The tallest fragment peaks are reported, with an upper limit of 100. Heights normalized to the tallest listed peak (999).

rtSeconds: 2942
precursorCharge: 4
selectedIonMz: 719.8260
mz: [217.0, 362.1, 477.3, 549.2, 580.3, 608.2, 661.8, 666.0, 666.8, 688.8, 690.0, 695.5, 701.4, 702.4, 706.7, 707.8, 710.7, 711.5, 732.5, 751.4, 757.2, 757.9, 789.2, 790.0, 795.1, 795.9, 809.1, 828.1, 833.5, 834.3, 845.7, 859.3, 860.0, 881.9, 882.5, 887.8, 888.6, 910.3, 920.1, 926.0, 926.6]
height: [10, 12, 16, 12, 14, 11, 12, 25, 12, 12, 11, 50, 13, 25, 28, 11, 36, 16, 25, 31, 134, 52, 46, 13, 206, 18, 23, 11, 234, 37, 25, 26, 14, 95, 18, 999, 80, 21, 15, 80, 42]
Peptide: TDYDLGQHQTTSNQDLTYFDEEKK
Certainty: 0.90
Formula: C123H182N32O48; Calculated mass: 2875.2784 Da; Error: -1.2 ppm; Share of listed intensity explained: 65%; Source protein: Glycine--tRNA ligase (glyQS, A0A1M5ZIQ0); Position in protein: 301-324; Precursor neutral mass: 2875.275 Da; Residues the ladder does not order: D4-Q7, H8-Q9, S12-K24
Assigned peaks: 809.1 (y13++) | 859.3 (y14++) | 910.3 (y15++) | 695.5 (y17+++) | 833.5 (y21+++) | 887.8 (y22+++) | 926.0 (y23+++) | 757.2 (y19+++ or y12-NH3++) | 881.9 (y22-NH3+++ or y22-H2O+++)

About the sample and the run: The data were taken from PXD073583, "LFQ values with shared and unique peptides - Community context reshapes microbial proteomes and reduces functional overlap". Experimental condition: medium: YCFA medium. Protein digestion was performed with trypsin. The fragmentation method was CID. Fragment m/z values are accurate only to about 0.5.